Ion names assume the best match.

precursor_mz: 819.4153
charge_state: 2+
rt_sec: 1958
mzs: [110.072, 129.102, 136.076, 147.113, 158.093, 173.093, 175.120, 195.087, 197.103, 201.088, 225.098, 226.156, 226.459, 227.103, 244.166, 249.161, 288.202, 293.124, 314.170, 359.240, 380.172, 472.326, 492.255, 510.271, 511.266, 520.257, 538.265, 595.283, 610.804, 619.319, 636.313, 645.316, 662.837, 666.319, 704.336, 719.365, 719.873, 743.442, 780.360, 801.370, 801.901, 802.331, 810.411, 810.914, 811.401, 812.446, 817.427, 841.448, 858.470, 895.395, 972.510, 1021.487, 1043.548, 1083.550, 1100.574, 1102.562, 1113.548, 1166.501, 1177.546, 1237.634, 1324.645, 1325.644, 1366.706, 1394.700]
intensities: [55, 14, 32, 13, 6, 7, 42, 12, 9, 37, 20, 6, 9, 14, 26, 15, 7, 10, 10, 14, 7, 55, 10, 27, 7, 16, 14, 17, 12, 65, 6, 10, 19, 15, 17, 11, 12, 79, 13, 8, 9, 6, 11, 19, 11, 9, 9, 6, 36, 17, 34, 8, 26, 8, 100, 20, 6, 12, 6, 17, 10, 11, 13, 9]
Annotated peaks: 1100.574 y11, 743.442 y7, 619.319 y12++, 472.326 y4, 110.072 immonium H, 175.120 y1, 201.088 b2, 858.470 y8, 972.510 y9, 510.271 a5, 1043.548 y10, 225.098 internal SH, 662.837 y13++, 810.914 p-NH3++, 895.395 b9, 595.283 b6, 1237.634 y12, 520.257 b5-H2O, 666.319 b7, 538.265 b5, 359.240 y3, 780.360 b8, 1166.501 b12, 719.873 y14++ iso1, 195.087 internal HG, 610.804 y12-NH3++, 810.411 p-H2O++, 719.365 y14++, 1325.644 y13 iso1, 314.170 b3, 1324.645 y13, 197.103 internal SH-CO, 1083.550 y11-NH3, 288.202 y2, 173.093 a2, 158.093 y1-NH3, 841.448 y8-NH3
Candidate sequences:
* AELSHGANN[+0.9840]GVDIAIR	high, 99%
Calculated mass: 1636.8169 Da
Precursor mass error: -0.5 ppm
Intensity explained: 74%
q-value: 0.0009
Measured neutral mass: 1636.816 Da
Order not shown by the fragments: A1-E2, G10-D12

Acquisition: Enzymatic digestion was performed using trypsin. For these spectra the fragmentation method was HCD.